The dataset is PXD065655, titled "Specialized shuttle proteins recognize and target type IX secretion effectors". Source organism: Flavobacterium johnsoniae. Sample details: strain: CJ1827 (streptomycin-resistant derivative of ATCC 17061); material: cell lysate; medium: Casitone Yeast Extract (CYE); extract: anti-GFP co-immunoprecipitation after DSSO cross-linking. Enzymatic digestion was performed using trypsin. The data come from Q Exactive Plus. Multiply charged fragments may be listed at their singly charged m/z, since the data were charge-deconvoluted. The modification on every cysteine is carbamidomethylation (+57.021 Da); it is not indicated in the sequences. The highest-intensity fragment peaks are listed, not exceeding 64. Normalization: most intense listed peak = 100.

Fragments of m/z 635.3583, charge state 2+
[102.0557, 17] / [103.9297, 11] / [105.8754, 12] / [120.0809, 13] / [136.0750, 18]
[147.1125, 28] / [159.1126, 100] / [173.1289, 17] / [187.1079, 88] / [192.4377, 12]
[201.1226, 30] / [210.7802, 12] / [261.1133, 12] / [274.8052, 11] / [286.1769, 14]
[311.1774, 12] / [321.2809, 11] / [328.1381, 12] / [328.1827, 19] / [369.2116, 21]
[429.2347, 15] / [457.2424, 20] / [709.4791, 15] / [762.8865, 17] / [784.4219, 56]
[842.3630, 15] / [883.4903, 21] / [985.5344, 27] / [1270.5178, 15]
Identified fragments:
ion	m/z
y1 +K	147.1125
y3 +FY	457.2424
y6 +IDV	784.4219
y7 +V	883.4903
b2 +SV	187.1079
b3 +V	286.1769
b4-H2O	369.2116
a2	159.1126
internal VT-CO	173.1289
internal VT	201.1226
internal TVID	429.2347
F immonium	120.0809
Y immonium	136.0750
Candidate: SVVTVIDVFYK [0.99]
Mods: none; Elemental formula: C61H96N12O17; Mass error: +0.3 ppm; Matched intensity: 66%; Precursor neutral mass: 1268.702 Da